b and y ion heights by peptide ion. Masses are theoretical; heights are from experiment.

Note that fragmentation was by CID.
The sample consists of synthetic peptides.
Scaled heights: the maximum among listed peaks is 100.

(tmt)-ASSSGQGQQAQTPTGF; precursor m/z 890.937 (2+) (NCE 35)
301.207 2 b1
324.155 2 y3
388.239 1 b2
421.208 58 y4
475.271 2 b3
522.256 42 y5
562.303 4 b4
619.325 1 b5
650.314 8 y6
721.352 10 y7
747.383 12 b6
804.405 4 b7
849.410 14 y8
932.464 13 b8
977.469 2 y9
1034.490 8 y10
1060.522 23 b9
1131.559 27 b10
1162.549 1 y11
1219.570 3 y12
1259.618 67 b11
1306.602 3 y13
1360.665 100 b12
1393.634 1 y14
1480.666 2 y15

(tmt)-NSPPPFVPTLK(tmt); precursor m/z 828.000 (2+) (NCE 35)
344.213 22 b1
376.276 17 y1
431.245 46 b2
489.360 6 y2
515.829 2 y7²⁺
528.298 4 b3
564.355 17 y8²⁺
590.407 3 y3
612.881 43 y9²⁺
625.351 4 b4
687.460 100 y4
786.529 12 y5
869.472 13 b6
933.597 3 y6
968.540 51 b7
1030.650 14 y7
1127.703 30 y8
1166.641 3 b9
1224.755 78 y9
1279.725 8 b10
1311.787 15 y10

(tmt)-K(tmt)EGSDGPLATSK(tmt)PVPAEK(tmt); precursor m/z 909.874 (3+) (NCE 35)
358.739 3 b2²⁺
376.276 8 y1
430.766 1 b4²⁺
488.279 12 b5²⁺
505.318 3 y2
516.790 1 b6²⁺
565.316 2 b7²⁺
576.355 2 y3
587.428 4 b1
613.897 6 y7²⁺
621.858 1 b8²⁺
657.413 10 y8²⁺
673.408 25 y4
707.901 10 b10²⁺
716.471 5 b2
743.456 6 y10²⁺
751.417 3 b11²⁺
772.477 3 y5
773.492 2 b3
848.524 2 y12²⁺
860.524 3 b4
869.529 37 y6
877.035 100 y13²⁺
930.046 28 b12²⁺
934.548 2 y14²⁺
975.551 51 b5
978.064 3 y15²⁺
978.572 3 b13²⁺
1006.575 8 y16²⁺
1028.106 16 b14²⁺
1032.573 3 b6
1071.096 5 y17²⁺
1076.633 2 b15²⁺
1112.151 5 b16²⁺
1176.672 7 b17²⁺
1226.787 2 y7
1242.709 4 b8
1313.819 4 y8
1414.867 3 y9
1485.904 1 y10
1501.826 2 b11
1598.988 2 y11
1753.062 4 y13

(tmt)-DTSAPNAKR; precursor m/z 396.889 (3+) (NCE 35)
175.119 8 y1
187.629 1 y3²⁺
244.651 2 y4²⁺
293.177 100 y5²⁺
303.214 5 y2
328.696 10 y6²⁺
345.197 7 b1
372.212 2 y7²⁺
374.251 17 y3
422.735 11 y8²⁺
446.245 4 b2
488.294 22 y4
507.775 4 b8²⁺
533.277 23 b3
585.347 38 y5
604.314 65 b4
656.384 2 y6

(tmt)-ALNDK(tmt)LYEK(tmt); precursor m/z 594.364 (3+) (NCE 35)
301.207 5 b1
334.694 7 y3²⁺
376.276 12 y1
414.291 3 b2
500.813 8 b5²⁺
505.318 6 y2
528.334 3 b3
557.355 25 b6²⁺
569.865 100 y5²⁺
627.379 4 y6²⁺
638.887 9 b7²⁺
643.361 44 b4
668.382 18 y3
684.400 8 y7²⁺
703.408 15 b8²⁺
740.942 9 y8²⁺
781.466 5 y4

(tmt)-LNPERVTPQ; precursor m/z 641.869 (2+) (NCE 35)
244.129 43 y2
300.677 11 y5²⁺
343.254 71 b1
345.177 11 y3
413.725 11 y7²⁺
420.250 50 b5²⁺
444.245 7 y4
457.297 68 b2
469.785 36 b6²⁺
520.309 79 b7²⁺
554.350 36 b3
568.835 61 b8²⁺
600.346 46 y5
683.393 46 b4
729.389 4 y6
826.442 82 y7
839.494 14 b5
938.562 11 b6
940.485 100 y8
1039.610 46 b7

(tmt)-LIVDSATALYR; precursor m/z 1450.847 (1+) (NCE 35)
456.338 3 b2
522.303 1 y4
555.407 4 b3
670.434 19 b4
694.388 2 y6
757.466 6 b5
781.420 100 y7
828.503 10 b6
896.447 4 y8
929.551 12 b7
995.516 1 y9
1000.588 22 b8
1108.600 2 y10
1113.672 37 b9
1276.735 23 b10

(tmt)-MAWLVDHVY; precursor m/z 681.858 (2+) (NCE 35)
281.150 1 y2
361.211 1 b1
418.208 4 y3
432.248 1 b2
501.756 2 y8²⁺
533.235 5 y4
541.786 100 b7²⁺
591.321 76 b8²⁺
618.327 4 b3
632.304 2 y5
731.411 7 b4
830.480 12 b5
945.507 31 b6
1082.565 4 b7

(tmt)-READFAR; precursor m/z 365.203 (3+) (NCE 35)
175.119 10 y1
193.639 6 b1²⁺
197.116 2 y3²⁺
246.156 7 y2
258.161 8 b2²⁺
290.148 3 y5²⁺
293.679 5 b3²⁺
351.193 100 b4²⁺
354.669 7 y6²⁺
386.271 1 b1
393.224 48 y3
424.727 19 b5²⁺
460.245 22 b6²⁺
508.251 11 y4
579.289 5 y5
708.331 2 y6

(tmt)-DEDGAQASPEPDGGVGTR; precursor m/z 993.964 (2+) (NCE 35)
333.188 1 y3
345.197 10 b1
432.257 1 y4
474.240 9 b2
489.278 2 y5
546.299 100 y6
571.775 1 y12²⁺
589.267 78 b3
646.288 5 b4
661.326 1 y7
717.325 12 b5
758.379 61 y8
845.384 30 b6
887.422 3 y9
916.421 31 b7
984.474 17 y10
1003.453 19 b8
1071.506 22 y11
1100.506 2 b9
1142.544 15 y12
1229.548 46 b10
1270.602 6 y13
1341.639 4 y14
1398.661 66 y15
1441.628 59 b12
1513.688 5 y16
1555.671 1 b14
1642.730 7 y17
1654.739 2 b15
1812.808 1 b17

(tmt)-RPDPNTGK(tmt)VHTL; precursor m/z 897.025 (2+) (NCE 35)
386.271 9 b1
483.324 1 b2
598.351 100 b3
662.891 4 b8²⁺
712.425 6 b9²⁺
780.954 15 b10²⁺
809.447 12 b5
826.535 6 y5
831.478 7 b11²⁺
883.556 2 y6
984.604 2 y7
1195.700 99 y9
1407.779 5 y11
1423.842 2 b9

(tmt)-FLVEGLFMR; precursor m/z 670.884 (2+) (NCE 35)
306.159 3 y2
376.692 3 y6²⁺
377.239 41 b1
426.226 7 y7²⁺
453.228 7 y3
482.768 1 y8²⁺
490.323 37 b2
566.312 5 y4
589.391 42 b3
623.333 100 y5
718.434 80 b4
752.376 27 y6
775.455 36 b5
851.444 41 y7
888.539 53 b6
964.528 55 y8
1035.608 41 b7
1166.648 16 b8